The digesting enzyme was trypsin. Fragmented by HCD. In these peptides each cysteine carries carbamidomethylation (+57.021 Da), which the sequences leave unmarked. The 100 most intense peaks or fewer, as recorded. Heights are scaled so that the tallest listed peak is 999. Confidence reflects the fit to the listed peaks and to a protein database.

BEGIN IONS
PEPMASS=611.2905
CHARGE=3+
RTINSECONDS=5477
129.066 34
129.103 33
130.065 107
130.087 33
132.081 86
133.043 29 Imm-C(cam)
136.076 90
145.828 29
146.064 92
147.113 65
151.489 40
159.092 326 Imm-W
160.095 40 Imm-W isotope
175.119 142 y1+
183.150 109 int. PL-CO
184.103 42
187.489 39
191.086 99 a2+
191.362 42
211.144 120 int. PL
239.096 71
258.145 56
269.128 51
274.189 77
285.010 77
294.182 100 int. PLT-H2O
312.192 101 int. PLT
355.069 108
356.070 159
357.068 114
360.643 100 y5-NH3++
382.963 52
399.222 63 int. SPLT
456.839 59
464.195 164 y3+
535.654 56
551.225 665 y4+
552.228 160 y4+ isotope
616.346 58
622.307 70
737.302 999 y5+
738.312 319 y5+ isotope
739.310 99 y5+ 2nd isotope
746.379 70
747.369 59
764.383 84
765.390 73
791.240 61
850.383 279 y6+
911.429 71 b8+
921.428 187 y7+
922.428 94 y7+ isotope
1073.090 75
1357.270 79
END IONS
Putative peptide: MSPLTSFFAIWSCER
Probability: 0.90
Close rivals: none in contention
Elemental formula: C83H122N20O23S2
Monoisotopic mass: 1830.8433 Da
Error: +3.5 ppm
Bonds covered: 6 of 14
Observed mass: 1830.850 Da
Order not fixed by the main ion series: M1-F8, C13-E14